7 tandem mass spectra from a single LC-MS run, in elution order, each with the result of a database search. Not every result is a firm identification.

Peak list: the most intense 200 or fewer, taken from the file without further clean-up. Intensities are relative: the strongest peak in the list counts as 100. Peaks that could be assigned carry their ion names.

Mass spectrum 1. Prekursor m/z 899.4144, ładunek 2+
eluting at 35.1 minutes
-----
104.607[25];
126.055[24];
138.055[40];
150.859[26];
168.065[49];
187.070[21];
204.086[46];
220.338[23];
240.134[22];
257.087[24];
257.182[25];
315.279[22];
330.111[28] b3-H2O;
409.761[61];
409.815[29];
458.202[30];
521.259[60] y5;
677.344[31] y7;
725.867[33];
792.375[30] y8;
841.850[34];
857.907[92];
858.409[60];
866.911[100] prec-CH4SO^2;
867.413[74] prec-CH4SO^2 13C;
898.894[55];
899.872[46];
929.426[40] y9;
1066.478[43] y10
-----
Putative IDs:
- EAM[Oxidation]GVVQHHDGVSGTEK selected as M+1 (90%)
Chemical formula: C73H117N23O28S
Bond coverage: 5 of 16
Protein match: alpha-mannosidase (DPMN_035724, A0A9D4M9P2)

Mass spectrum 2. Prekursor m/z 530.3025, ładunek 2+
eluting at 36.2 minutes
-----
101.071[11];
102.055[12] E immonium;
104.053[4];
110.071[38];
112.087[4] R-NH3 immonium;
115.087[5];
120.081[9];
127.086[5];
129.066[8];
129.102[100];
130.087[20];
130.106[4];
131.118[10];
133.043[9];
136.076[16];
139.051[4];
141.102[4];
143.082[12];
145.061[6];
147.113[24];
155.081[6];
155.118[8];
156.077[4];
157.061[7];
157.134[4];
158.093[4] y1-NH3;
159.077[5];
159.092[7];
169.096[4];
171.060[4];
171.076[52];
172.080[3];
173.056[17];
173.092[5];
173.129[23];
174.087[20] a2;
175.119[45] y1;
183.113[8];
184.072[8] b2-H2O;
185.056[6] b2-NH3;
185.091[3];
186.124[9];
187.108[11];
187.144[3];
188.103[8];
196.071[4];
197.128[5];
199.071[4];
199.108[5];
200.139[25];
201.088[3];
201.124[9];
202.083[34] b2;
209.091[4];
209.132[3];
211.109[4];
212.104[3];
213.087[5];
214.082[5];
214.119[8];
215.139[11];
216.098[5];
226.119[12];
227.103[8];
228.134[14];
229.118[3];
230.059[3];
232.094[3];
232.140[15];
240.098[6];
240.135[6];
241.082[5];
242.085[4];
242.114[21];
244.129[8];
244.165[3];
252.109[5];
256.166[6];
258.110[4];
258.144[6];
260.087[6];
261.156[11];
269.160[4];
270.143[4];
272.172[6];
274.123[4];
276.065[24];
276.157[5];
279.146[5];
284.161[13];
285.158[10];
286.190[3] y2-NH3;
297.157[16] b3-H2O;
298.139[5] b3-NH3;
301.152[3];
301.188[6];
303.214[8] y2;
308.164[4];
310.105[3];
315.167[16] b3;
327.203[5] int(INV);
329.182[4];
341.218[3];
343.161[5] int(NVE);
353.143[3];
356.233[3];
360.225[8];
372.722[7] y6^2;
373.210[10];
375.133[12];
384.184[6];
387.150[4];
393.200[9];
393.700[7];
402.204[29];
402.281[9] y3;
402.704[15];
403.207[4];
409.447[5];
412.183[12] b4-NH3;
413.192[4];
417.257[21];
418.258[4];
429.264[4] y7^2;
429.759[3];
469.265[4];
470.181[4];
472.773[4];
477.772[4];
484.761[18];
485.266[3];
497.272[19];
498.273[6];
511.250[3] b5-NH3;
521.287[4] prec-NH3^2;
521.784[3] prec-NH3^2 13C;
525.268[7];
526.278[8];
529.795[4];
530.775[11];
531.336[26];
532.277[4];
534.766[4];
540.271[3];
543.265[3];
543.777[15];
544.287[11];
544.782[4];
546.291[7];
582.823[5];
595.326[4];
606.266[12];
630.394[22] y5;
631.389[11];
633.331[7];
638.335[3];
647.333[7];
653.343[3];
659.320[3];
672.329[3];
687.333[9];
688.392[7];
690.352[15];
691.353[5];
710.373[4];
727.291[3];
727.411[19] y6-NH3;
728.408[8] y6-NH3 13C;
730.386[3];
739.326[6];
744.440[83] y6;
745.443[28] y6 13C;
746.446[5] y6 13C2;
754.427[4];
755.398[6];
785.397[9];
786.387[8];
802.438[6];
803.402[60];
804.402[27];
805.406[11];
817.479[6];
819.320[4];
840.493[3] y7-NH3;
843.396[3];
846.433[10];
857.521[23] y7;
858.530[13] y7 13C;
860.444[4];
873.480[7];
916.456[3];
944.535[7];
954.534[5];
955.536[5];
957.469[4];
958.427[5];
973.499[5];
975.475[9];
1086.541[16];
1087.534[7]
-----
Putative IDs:
- NSINVEVKR selected as M+1 (99%)
Chemical formula: C44H79N15O15
Bond coverage: 6 of 8
Protein match: FAD-binding PCMH-type domain-containing protein (DPMN_053546, A0A9D4CMA9)

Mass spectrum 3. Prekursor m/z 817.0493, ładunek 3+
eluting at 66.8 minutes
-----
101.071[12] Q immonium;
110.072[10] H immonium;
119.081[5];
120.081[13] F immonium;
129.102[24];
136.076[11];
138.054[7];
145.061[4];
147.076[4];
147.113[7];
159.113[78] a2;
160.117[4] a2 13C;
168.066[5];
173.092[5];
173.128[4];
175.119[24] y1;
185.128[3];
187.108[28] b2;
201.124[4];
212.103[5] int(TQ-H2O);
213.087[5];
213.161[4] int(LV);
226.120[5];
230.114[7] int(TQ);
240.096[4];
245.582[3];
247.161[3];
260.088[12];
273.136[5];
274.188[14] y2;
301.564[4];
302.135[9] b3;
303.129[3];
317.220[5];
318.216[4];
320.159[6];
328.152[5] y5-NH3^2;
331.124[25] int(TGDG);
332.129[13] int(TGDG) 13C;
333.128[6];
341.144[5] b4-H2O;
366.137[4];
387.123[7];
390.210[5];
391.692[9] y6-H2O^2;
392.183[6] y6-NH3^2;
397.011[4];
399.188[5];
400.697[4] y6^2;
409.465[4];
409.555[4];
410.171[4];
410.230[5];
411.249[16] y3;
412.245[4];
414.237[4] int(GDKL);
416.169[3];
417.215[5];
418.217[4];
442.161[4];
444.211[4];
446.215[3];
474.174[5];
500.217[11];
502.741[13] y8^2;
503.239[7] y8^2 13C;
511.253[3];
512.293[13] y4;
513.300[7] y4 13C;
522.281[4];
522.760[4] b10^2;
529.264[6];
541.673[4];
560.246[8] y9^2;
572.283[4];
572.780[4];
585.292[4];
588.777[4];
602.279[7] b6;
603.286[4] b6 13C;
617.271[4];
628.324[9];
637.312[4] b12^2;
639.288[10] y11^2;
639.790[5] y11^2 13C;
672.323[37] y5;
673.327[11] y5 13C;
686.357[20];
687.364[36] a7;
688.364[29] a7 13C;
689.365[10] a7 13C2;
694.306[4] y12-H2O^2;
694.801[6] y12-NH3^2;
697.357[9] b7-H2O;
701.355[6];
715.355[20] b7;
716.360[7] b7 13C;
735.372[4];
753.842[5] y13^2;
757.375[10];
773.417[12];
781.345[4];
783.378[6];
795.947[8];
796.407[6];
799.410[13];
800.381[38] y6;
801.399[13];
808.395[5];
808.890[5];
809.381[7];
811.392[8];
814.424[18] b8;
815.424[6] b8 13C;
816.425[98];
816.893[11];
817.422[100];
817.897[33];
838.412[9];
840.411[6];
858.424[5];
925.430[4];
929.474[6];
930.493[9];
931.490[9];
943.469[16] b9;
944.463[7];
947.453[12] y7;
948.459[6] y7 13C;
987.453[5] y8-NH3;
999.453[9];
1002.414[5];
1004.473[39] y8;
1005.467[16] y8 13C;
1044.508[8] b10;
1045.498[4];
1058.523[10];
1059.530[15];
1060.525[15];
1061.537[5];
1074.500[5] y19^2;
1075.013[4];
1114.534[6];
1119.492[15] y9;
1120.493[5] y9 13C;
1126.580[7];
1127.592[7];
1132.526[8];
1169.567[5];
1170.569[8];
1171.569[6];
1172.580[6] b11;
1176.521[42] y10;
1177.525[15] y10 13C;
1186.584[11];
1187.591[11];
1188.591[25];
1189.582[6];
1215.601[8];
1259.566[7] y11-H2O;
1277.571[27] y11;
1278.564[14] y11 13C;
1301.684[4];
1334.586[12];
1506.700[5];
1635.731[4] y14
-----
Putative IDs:
- SVDGDKLVETQTGDGFQC[Carbamidomethyl]THVR (99%)
Chemical formula: C101H161N31O38S
Bond coverage: 18 of 21
Protein match: Cytosolic fatty-acid binding proteins domain-containing protein (DPMN_011592, A0A9D4N4D6)
Cleavage: one end was not made by the enzyme

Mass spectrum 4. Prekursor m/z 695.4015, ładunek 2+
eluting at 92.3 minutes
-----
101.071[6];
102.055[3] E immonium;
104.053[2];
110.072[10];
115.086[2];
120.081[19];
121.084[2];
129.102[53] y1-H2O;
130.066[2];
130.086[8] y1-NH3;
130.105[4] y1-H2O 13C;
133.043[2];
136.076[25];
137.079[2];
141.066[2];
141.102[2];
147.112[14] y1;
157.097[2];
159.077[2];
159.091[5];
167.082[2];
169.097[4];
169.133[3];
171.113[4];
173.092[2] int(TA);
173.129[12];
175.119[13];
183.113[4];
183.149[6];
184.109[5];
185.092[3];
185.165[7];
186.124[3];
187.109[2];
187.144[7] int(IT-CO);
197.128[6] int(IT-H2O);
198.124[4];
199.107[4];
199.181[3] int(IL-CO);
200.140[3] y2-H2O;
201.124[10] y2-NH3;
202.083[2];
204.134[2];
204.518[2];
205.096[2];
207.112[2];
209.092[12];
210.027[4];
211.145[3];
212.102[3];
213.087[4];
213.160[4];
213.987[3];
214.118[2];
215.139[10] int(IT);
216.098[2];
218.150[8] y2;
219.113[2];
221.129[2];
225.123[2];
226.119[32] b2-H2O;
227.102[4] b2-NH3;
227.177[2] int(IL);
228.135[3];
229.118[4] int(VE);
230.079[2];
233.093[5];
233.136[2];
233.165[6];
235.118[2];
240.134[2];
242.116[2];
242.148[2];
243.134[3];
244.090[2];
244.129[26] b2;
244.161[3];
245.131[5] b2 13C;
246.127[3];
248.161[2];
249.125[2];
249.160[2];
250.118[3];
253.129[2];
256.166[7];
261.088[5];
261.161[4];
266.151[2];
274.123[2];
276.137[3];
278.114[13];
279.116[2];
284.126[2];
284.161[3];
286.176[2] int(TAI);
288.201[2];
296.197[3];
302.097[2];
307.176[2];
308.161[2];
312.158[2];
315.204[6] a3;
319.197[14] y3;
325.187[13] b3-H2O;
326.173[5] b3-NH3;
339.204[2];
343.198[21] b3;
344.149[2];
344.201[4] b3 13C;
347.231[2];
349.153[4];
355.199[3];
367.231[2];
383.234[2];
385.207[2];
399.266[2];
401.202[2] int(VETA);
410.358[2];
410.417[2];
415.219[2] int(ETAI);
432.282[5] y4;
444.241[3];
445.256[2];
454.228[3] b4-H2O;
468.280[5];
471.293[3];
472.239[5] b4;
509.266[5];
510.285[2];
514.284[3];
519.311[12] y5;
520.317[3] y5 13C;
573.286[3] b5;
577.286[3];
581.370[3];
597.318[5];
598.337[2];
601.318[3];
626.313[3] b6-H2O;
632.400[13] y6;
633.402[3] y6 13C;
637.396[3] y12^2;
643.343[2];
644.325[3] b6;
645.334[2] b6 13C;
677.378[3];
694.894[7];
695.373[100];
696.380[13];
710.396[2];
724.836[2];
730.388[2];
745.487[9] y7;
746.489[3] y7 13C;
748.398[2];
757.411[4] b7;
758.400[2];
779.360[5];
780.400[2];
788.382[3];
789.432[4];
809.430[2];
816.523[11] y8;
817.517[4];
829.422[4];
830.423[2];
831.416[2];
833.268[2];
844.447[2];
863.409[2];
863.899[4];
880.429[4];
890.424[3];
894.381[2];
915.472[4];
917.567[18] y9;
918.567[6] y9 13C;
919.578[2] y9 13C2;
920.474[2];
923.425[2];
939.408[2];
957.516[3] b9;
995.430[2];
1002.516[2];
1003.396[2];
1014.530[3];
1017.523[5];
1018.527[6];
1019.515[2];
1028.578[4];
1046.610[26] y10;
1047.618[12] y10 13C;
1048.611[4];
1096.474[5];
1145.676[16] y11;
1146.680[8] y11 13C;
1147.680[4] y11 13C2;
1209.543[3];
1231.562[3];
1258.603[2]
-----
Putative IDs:
- DKVETAILSITAK selected as M+1 (99%)
Chemical formula: C61H109N15O21
Bond coverage: 12 of 12

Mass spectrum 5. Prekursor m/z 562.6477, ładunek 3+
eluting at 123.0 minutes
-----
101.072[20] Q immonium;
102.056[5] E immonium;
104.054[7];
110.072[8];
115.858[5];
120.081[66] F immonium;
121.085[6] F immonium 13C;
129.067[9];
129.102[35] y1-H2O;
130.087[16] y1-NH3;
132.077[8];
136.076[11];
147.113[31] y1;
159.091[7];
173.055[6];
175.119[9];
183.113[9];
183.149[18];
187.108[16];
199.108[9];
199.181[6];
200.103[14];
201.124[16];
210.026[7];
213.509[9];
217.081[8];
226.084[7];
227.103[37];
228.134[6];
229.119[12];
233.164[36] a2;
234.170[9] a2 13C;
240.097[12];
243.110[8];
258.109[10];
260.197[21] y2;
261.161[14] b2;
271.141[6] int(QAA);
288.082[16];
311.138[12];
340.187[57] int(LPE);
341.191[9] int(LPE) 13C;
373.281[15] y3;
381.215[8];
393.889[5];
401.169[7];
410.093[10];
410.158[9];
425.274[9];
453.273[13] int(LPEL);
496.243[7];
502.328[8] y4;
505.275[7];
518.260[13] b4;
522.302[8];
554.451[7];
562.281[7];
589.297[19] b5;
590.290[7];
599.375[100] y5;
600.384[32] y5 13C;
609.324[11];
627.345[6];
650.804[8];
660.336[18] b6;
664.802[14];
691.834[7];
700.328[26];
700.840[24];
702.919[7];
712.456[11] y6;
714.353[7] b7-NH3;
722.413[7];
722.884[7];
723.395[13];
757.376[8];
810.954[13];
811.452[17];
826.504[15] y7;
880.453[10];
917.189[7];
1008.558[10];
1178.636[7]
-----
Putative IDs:
- FLEQAAAQNLPELLK selected as M+1 (99%)
Chemical formula: C77H125N19O23
Bond coverage: 11 of 14
Protein match: Importin N-terminal domain-containing protein (DPMN_172139, A0A9D4IFS8)

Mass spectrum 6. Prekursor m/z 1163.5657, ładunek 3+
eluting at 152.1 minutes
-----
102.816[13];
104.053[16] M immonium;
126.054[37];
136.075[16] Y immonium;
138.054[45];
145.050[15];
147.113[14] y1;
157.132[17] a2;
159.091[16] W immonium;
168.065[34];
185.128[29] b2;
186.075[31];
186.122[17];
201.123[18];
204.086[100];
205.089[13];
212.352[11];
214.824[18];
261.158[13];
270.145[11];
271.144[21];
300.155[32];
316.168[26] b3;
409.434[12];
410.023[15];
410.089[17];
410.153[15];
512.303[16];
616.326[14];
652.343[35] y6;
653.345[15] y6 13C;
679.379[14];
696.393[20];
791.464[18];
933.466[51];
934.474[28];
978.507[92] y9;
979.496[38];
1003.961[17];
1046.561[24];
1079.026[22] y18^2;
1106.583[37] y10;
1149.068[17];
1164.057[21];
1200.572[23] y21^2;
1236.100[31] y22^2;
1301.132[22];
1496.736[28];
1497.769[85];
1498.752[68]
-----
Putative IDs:
- ALMMSQNLEAGSVWVN[Deamidated]C[Carbamidomethyl]YDIVKPQTPFGGFK (75%)
- other (25%)

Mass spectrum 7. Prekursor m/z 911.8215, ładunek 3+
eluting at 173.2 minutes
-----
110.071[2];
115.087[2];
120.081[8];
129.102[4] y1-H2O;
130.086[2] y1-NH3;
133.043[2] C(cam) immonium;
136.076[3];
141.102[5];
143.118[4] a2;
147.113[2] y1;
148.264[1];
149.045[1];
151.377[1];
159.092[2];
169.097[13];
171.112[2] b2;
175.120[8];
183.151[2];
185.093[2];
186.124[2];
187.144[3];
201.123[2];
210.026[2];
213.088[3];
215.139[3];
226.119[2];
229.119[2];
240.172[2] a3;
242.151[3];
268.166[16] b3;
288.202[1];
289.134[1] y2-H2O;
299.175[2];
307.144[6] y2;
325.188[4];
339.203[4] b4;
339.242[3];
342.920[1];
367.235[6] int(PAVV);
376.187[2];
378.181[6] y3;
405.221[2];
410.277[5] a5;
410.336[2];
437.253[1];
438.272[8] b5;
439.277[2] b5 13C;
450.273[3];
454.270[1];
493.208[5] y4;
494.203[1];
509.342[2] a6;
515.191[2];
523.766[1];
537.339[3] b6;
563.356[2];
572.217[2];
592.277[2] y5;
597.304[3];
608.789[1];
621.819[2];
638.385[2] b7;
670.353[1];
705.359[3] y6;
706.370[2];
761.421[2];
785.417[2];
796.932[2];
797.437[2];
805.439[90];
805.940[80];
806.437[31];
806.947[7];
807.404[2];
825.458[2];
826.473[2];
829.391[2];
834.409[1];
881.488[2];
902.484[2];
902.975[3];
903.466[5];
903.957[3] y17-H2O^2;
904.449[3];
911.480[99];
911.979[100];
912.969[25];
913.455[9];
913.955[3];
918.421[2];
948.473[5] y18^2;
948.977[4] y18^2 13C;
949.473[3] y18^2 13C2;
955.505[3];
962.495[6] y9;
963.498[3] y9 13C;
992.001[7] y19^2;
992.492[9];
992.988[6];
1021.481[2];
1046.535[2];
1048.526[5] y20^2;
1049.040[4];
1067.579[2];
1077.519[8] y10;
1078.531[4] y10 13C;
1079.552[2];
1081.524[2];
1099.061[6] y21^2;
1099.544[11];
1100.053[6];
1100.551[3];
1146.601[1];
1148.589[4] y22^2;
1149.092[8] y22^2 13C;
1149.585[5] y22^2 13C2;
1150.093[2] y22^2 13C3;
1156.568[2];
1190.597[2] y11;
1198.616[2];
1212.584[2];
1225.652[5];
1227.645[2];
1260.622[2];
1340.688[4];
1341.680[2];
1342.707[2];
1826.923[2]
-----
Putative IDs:
- GLPAVVTISAPATETLIDGVTLVDAC[Carbamidomethyl]K plus a sodium ion in place of a proton (+21.982 Da), site not determined (90%)
Protein match: Hcy-binding domain-containing protein (DPMN_160246, A0A9D4INK9)

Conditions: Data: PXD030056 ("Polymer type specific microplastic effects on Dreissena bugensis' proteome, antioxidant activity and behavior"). Source species: Dreissena rostriformis bugensis. Sample details: material: digestive gland. The proteins underwent trypsin digestion. Mass spectrometer used: Q Exactive HF-X.